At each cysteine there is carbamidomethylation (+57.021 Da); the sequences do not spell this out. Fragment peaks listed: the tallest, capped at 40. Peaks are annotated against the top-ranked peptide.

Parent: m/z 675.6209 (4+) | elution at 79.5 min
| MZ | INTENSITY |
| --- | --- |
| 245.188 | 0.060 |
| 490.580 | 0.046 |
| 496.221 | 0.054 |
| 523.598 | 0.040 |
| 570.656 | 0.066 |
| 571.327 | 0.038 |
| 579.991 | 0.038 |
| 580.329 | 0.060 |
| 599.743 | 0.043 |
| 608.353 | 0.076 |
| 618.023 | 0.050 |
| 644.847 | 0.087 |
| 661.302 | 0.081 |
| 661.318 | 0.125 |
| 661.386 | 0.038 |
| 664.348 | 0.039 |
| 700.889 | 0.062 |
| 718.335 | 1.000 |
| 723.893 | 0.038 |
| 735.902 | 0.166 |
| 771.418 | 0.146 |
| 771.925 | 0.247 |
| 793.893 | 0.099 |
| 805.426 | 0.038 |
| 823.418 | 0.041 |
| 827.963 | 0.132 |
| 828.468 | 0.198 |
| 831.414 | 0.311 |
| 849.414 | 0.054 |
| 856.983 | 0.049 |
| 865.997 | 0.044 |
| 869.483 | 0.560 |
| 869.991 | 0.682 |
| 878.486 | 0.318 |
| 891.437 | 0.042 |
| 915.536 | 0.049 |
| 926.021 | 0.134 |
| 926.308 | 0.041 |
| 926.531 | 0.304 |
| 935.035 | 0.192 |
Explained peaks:
y(6) 661.32
y(7) 718.34
y(8) 831.41
b(5) 496.22
b(8) 823.42
b(14)++ 735.90
b(15)++ 771.42
b(16)++ 827.96
b(17)++ 878.49
b(18)++ 935.04
b(19)+++ 661.39
b(8)-H2O 805.43
b(17)-H2O++ 869.48
b(17)-NH3++ 869.99
b(18)-H2O++ 926.02
b(18)-NH3++ 926.53
b(15)++ isotope 771.93
b(16)++ isotope 828.47
Best match: VGSHDLTLVNLHLAALTLLGSENPSK
Probability correct: 0.90
Molecular formula: C119H199N33O38 | Calculated monoisotopic mass: 2698.4654 Da | Mass error: -4.0 ppm | Explained intensity: 80% | Protein match: Endonuclease/exonuclease/phosphatase family domain-containing protein 1 (EEPD1, Q7L9B9) | Observed mass: 2698.454 Da

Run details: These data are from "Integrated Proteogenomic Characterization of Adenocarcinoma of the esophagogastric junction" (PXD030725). The material is from Homo sapiens. Proteomic and phosphoproteomic profiling of esophagogastric junction adenocarcinoma tumors and paired normal adjacent tissues from patients. The design supports tumor versus normal adjacent tissue comparisons and comparison of proteomic subtypes among tumors. Conditions of this sample: material: esophagogastric junction tissue. Proteolysis was carried out with trypsin. Data acquired on autoflex.